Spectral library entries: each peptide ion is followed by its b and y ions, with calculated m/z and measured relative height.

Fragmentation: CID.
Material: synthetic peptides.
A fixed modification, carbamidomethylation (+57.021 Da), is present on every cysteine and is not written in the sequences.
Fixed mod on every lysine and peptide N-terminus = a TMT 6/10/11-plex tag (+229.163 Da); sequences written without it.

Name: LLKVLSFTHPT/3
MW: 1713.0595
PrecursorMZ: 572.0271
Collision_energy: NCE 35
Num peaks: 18
217.12 40 y2
343.25 2 b1
354.18 2 y3
407.30 5 b3(2+)
455.22 1 y4
456.34 3 b2
456.84 9 b4(2+)
513.38 15 b5(2+)
556.89 16 b6(2+)
630.43 16 b7(2+)
680.95 80 b8(2+)
686.41 5 y10(2+)
689.33 1 y6
749.48 100 b9(2+)
813.60 1 b3
1025.75 1 b5
1259.85 1 b7
1360.90 5 b8

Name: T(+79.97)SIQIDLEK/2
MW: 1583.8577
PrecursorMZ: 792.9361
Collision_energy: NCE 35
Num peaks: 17
376.28 31 y1
411.18 20 b1
487.79 2 y6(2+)
498.22 4 b2
505.32 13 y2
611.30 14 b3
618.40 100 y3
733.43 39 y4
739.36 25 b4
846.51 29 y5
852.44 18 b5
967.47 52 b6
974.57 34 y6
1080.55 6 b7
1087.66 16 y7
1174.69 64 y8
1209.60 14 b8

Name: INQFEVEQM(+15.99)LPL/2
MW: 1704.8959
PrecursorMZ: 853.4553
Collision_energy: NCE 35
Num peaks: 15
342.24 5 y3
343.25 5 b1
457.30 3 b2
489.27 5 y4
585.36 3 b3
617.33 11 y5
732.42 5 b4
746.38 11 y6
861.47 11 b5
960.54 29 b6
1089.58 18 b7
1217.64 11 b8
1363.66 8 y11
1364.67 16 b9
1477.76 100 b10

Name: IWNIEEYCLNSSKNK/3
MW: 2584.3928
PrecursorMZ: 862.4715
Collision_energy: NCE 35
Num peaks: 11
343.25 50 b1
376.28 50 y1
643.38 50 b3
756.46 50 b4
786.43 100 y9(2+)
847.58 100 y3
850.96 50 y10(2+)
915.48 50 y11(2+)
972.02 50 y12(2+)
1014.55 50 b6
1122.08 50 y14(2+)

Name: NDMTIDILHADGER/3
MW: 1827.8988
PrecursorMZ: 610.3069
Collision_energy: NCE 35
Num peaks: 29
175.12 3 y1
274.13 1 y5(2+)
342.66 38 y6(2+)
344.21 2 b1
361.18 41 y3
399.20 14 y7(2+)
455.74 14 y8(2+)
459.24 13 b2
476.21 21 y4
513.25 5 y9(2+)
547.25 71 y5
569.80 6 y10(2+)
590.28 18 b3
620.32 2 y11(2+)
641.84 32 b9(2+)
677.36 17 b10(2+)
684.31 100 y6
691.33 29 b4
734.87 40 b11(2+)
743.35 3 y13(2+)
763.38 4 b12(2+)
797.39 35 y7
804.41 10 b5
827.90 30 b13(2+)
910.47 5 y8
919.44 75 b6
1025.50 9 y9
1032.52 29 b7
1145.61 31 b8

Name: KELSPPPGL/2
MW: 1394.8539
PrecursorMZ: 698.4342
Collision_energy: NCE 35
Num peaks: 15
286.18 10 y3
383.23 32 y4
458.80 6 b4(2+)
480.28 70 y5
507.32 5 b5(2+)
555.85 19 b6(2+)
567.31 3 y6
587.43 3 b1
604.38 2 b7(2+)
632.89 14 b8(2+)
680.40 2 y7
716.47 5 b2
829.55 11 b3
916.59 100 b4
1013.64 3 b5